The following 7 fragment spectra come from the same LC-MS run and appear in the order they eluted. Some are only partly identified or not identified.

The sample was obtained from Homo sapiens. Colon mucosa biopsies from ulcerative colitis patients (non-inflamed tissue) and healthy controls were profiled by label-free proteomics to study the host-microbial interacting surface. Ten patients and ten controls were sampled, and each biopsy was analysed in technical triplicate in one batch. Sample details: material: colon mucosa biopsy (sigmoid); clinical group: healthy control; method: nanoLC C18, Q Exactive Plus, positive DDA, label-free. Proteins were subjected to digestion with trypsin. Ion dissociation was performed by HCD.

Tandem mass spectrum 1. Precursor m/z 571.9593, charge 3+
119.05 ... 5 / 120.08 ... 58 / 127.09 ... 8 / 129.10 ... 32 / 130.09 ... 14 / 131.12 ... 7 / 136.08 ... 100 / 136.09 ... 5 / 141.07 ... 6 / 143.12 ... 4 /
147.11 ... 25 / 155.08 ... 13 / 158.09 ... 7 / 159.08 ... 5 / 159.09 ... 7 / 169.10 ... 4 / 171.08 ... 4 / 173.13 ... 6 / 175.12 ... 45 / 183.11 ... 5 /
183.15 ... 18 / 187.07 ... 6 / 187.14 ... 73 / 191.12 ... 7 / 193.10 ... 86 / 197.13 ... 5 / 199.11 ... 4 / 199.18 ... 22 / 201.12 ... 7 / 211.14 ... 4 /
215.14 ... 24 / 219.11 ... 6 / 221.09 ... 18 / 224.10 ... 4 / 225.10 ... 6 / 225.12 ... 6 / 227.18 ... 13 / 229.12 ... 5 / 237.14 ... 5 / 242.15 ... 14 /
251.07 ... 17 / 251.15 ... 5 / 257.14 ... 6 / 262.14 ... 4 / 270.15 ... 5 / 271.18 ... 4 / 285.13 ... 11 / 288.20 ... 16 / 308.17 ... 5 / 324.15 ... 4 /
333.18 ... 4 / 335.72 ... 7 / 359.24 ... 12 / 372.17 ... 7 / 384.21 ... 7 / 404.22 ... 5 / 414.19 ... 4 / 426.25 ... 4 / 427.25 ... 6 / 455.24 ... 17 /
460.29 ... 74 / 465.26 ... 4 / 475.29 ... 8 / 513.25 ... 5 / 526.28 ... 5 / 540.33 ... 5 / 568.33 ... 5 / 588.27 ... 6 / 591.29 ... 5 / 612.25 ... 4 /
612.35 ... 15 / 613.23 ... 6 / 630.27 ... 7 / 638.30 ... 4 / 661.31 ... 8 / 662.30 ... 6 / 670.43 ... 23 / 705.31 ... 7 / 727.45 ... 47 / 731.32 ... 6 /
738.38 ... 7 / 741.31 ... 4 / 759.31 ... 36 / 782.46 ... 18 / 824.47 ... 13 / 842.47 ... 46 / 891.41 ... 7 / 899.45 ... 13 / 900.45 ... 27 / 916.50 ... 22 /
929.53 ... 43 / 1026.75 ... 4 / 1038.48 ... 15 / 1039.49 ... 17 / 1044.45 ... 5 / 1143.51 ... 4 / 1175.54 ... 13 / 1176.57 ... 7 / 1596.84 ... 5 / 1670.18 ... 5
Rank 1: FSHSGNQ[Deamidated]LDGPITALR - good, 95%; or FSHSGN[Deamidated]QLDGPITALR - speculative, 5%
Molecular formula: C74H116N22O25
Precursor mass error: +4.6 ppm
Order taken from the database: F1-H3, S4-N6, P11-I12
Assignments for the leading candidate: 120.08 is imm. F; 158.09 is y1-17; 175.12 is y1; 271.18 is y2-17; 288.20 is y2; 335.72 is y6^2; 359.24 is y3; 372.17 is b3; 460.29 is y4; 613.23 is b6-17; 630.27 is b6; 670.43 is y6; 727.45 is y7; 731.32 is a7; 759.31 is b7; 824.47 is y8-18; 842.47 is y8; 1044.45 is b10

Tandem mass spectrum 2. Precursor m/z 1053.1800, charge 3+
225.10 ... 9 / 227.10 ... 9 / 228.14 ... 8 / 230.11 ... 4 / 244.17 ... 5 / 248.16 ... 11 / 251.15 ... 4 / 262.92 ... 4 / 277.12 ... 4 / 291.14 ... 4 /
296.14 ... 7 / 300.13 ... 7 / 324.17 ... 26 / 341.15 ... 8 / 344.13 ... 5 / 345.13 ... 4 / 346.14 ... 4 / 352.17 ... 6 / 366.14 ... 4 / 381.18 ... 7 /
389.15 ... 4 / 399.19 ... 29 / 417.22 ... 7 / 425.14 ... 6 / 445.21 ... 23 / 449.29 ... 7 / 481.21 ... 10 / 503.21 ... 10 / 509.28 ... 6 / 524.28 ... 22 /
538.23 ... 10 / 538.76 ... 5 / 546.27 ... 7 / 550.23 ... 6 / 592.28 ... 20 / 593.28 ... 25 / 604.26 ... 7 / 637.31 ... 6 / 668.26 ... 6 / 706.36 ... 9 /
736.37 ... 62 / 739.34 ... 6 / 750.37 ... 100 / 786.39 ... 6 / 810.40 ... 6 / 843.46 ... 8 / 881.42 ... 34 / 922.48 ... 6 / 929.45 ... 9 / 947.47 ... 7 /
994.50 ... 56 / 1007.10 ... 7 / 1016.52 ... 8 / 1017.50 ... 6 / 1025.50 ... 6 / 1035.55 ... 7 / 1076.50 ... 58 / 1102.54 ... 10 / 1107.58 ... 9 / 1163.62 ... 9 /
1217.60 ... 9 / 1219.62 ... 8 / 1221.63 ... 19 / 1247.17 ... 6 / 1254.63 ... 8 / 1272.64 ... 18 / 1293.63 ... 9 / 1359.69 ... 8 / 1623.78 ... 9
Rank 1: VVLHDGDPNEPVSDYIN[Deamidated]ANIIMPEFETK - tentative, 45%; or VVLHDGDPNEPVSDYINANIIMPEFETK picked at isotope +1 - tentative, 40%
Assignments for the leading candidate: 227.10 is internal-EP; 228.14 is internal-NI; 248.16 is y2; 251.15 is internal-LH; 277.12 is internal-EF; 341.15 is internal-PNE; 399.19 is internal-PVSD; 417.22 is b8^2; 425.14 is internal-HDGD; 449.29 is b4; 524.28 is y4; 538.76 is b10^2; 604.26 is internal-PEFET; 736.37 is b7; 750.37 is y6; 881.42 is y7; 929.45 is b9-18; 947.47 is b9; 994.50 is y8; 1076.50 is b10; 1107.58 is y9; 1221.63 is y10; 1254.63 is b12-18; 1272.64 is b12

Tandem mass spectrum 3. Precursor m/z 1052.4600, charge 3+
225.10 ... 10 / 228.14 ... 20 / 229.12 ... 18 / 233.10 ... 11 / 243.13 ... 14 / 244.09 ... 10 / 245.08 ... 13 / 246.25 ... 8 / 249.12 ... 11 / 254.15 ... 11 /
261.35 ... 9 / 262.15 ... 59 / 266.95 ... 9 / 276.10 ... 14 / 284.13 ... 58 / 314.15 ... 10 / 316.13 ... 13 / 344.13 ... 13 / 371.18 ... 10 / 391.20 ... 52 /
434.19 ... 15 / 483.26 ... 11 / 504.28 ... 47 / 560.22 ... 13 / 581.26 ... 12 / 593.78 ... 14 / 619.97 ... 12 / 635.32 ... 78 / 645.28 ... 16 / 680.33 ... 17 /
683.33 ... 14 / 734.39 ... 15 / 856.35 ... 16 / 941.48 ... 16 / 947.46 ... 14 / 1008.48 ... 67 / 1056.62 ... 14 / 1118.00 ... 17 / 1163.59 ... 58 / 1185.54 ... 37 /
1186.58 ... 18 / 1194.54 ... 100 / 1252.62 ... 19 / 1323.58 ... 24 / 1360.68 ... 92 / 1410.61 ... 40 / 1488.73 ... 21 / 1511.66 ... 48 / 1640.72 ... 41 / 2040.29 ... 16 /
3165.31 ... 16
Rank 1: WC[Carbamidomethyl]QGINNLQ[Deamidated]DVWETSEGEC[Carbamidomethyl]NVMLESR - tentative, 55%; or WC[Carbamidomethyl]QGINN[Deamidated]LQDVWETSEGEC[Carbamidomethyl]NVMLESR - speculative, 10%; or WC[Carbamidomethyl]QGIN[Deamidated]NLQDVWETSEGEC[Carbamidomethyl]NVMLESR - speculative, 10%; or WC[Carbamidomethyl]QGINNLQDVWETSEGEC[Carbamidomethyl]NVMLESR picked at isotope +1 - speculative, 5%
Assignments for the leading candidate: 228.14 is internal-IN; 243.13 is internal-LQ[Deamidated]; 245.08 is internal-Q[Deamidated]D; 262.15 is y2; 391.20 is y3; 504.28 is y4; 635.32 is y5; 645.28 is b5; 734.39 is y6; 856.35 is b7-17; 1008.48 is y8; 1194.54 is y10; 1323.58 is y11; 1410.61 is y12; 1511.66 is y13; 1640.72 is y14

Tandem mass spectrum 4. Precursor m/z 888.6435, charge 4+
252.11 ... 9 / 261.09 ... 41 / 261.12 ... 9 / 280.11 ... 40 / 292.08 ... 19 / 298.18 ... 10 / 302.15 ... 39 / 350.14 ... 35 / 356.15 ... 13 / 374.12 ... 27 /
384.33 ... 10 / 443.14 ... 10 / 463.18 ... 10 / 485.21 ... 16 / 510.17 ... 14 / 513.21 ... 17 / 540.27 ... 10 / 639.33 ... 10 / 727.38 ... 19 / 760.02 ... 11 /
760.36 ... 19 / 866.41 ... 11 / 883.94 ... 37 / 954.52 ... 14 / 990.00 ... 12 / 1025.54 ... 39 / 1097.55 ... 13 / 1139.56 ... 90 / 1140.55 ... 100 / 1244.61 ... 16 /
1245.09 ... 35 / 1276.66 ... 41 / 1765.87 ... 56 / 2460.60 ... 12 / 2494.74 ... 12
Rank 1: EMMC[Carbamidomethyl]FSDYPIPDHYPNFMHNAQVLEYFR - good, 90%
Molecular formula: C161H223N39O45S4
Precursor mass error: +5.8 ppm
Order taken from the database: E1-M2, M3-Y8, P9-I10, P11-Y14, P15-M18, H19-N20, A21-V23, L24-R28
Assignments: 261.09 is b2; 350.14 is internal-PDH; 374.12 is b3-18; 463.18 is internal-SDYP; 510.17 is internal-C[Carbamidomethyl]FSD; 513.21 is internal-PDHY; 727.38 is y5; 760.02 is y18^3; 760.36 is y18^3+i; 1025.54 is y8; 1244.61 is y20^2; 1276.66 is y10; 1765.87 is y14

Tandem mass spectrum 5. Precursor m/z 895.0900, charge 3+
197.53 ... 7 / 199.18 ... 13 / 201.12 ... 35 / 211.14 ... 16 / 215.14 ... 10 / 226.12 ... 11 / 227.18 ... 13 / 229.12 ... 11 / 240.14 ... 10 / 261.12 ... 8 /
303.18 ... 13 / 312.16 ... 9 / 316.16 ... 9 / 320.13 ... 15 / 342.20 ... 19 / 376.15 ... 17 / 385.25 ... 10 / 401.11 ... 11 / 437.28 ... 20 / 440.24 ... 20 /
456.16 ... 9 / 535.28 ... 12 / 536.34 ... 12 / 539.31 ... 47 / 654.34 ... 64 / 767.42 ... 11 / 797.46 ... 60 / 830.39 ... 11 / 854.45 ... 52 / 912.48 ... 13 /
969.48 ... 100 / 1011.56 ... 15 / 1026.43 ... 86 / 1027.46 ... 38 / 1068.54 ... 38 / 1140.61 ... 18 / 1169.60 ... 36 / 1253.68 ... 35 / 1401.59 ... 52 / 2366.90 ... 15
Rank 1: [Gln->pyro-Glu]-QVFDGLHMDPYDLTVDSLDVHAGR - good, 90%
Molecular formula: C118H175N31O39S
Precursor mass error: +3.6 ppm
Order taken from the database: Q1-D9, P10-D12, A22-R24
Assignments: 201.12 is internal-TV; 215.14 is internal-LT; 229.12 is internal-DL; 261.12 is internal-PY; 303.18 is y3; 320.13 is internal-FDG; 376.15 is internal-DPY; 440.24 is y4; 539.31 is y5; 654.34 is y6; 767.42 is y7; 854.45 is y8; 969.48 is y9; 1026.43 is b9; 1068.54 is y10; 1169.60 is y11; 1401.59 is b12

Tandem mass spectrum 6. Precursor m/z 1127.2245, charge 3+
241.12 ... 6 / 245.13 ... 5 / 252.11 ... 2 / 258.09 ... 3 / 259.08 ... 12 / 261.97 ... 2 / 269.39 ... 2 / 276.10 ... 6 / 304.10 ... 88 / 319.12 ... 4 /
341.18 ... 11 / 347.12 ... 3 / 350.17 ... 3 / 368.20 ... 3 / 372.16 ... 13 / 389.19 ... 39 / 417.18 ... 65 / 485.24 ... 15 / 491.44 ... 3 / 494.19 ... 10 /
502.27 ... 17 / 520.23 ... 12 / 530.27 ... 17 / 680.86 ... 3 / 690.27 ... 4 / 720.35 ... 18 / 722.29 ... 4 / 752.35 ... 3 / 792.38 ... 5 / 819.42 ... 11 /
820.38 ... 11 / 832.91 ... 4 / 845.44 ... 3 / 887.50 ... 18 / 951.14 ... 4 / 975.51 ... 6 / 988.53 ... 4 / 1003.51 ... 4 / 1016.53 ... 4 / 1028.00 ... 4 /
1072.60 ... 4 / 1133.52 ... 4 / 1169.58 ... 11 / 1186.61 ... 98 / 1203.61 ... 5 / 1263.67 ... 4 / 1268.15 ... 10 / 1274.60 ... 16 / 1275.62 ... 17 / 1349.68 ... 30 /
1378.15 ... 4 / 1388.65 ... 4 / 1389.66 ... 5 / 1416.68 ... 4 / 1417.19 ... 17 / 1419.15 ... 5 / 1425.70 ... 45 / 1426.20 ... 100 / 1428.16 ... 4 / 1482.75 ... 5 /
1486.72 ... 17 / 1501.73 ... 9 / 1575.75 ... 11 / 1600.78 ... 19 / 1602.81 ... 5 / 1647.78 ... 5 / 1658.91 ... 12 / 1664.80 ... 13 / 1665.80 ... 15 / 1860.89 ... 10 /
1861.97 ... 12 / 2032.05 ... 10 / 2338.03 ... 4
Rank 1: N[Deamidated]GMIIPSMYNNLGLFINHYPNGVVTVNC[Carbamidomethyl]AR - good, 90%
Molecular formula: C149H231N41O43S3
Precursor mass error: +6.1 ppm
Order taken from the database: N1-M3, P6-M8, Y9-I16, P20-N21, G22-V23, T25-V26, N27-R30
Assignments: 245.13 is internal-MI; 252.11 is internal-NH; 276.10 is a3; 304.10 is b3; 389.19 is a4; 417.18 is b4; 502.27 is a5; 520.23 is y4; 530.27 is b5; 720.35 is y6; 792.38 is y14-17^2; 819.42 is y7; 975.51 is y9; 1169.58 is y11-17; 1186.61 is y11; 1268.15 is y22^2; 1349.68 is y12; 1388.65 is b13-18; 1416.68 is y25-18^2; 1417.19 is y25-17^2; 1425.70 is y25^2; 1426.20 is y25^2+i; 1486.72 is y13; 1501.73 is b14-18; 1600.78 is y14

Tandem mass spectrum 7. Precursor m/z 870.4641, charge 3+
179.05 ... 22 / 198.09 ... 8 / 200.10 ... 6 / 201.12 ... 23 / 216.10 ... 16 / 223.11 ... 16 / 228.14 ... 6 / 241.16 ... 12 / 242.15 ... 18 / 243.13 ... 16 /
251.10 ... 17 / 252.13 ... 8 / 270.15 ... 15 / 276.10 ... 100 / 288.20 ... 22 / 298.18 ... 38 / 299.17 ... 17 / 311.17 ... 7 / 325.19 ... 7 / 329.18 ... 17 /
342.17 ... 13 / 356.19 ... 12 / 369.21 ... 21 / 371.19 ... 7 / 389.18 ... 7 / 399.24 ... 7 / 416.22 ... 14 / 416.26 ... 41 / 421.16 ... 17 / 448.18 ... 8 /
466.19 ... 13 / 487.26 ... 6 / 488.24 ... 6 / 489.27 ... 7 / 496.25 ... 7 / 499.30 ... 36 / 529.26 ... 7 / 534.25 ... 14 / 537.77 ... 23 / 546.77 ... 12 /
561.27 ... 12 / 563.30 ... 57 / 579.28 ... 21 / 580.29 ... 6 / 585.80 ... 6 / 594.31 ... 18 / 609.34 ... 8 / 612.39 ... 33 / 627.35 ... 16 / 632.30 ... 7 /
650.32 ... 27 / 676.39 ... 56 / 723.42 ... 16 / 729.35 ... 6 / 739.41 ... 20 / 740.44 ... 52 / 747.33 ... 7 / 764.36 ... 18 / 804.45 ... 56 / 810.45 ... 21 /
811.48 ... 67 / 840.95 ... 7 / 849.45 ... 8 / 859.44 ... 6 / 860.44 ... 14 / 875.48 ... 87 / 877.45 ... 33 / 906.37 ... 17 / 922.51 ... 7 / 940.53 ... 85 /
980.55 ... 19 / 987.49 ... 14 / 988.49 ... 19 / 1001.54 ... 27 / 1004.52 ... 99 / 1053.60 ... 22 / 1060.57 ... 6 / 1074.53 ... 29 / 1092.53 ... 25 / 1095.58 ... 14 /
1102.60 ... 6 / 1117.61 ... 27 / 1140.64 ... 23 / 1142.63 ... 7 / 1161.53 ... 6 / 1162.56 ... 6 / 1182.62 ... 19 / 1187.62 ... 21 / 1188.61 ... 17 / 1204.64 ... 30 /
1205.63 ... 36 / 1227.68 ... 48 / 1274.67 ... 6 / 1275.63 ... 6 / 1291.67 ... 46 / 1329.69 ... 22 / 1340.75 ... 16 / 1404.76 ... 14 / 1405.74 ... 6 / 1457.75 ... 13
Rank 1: YSSQLANLQSLLSSLEAQLM[Oxidation]QIR - firm, 99%
Molecular formula: C112H189N31O38S
Precursor mass error: +6.7 ppm
Order taken from the database: Y1-S2, S3-Q4, Q9-S10, I22-R23
Assignments: 198.09 is internal-SQ-18; 200.10 is internal-AQ; 201.12 is internal-SL; 216.10 is internal-SQ; 223.11 is a2; 228.14 is internal-NL; 242.15 is internal-QL; 243.13 is internal-LE; 251.10 is b2; 276.10 is internal-M[Oxidation]Q; 288.20 is y2; 299.17 is internal-LAN; 311.17 is internal-SQL-18; 329.18 is internal-SQL; 356.19 is internal-NLQ; 389.18 is internal-QLM[Oxidation]; 399.24 is y3-17; 416.22 is internal-SSQL; 416.26 is y3; 448.18 is b4-18; 466.19 is b4; 499.30 is y4-64; 561.27 is b5-18; 563.30 is y4; 579.28 is b5; 594.31 is y10-17^2; 612.39 is y5-64; 632.30 is b6-18; 650.32 is b6; 676.39 is y5; 740.44 is y6-64; 747.33 is b7-17; 764.36 is b7; 804.45 is y6; 811.48 is y7-64; 849.45 is a8; 859.44 is b8-18; 875.48 is y7; 877.45 is b8; 940.53 is y8-64; 987.49 is b9-18; 988.49 is b9-17; 1004.52 is y8; 1074.53 is b10-18; 1092.53 is b10; 1117.61 is y9; 1140.64 is y10-64; 1187.62 is b11-18; 1188.61 is b11-17; 1204.64 is y10; 1205.63 is b11; 1227.68 is y11-64; 1291.67 is y11; 1404.76 is y12; 1405.74 is b13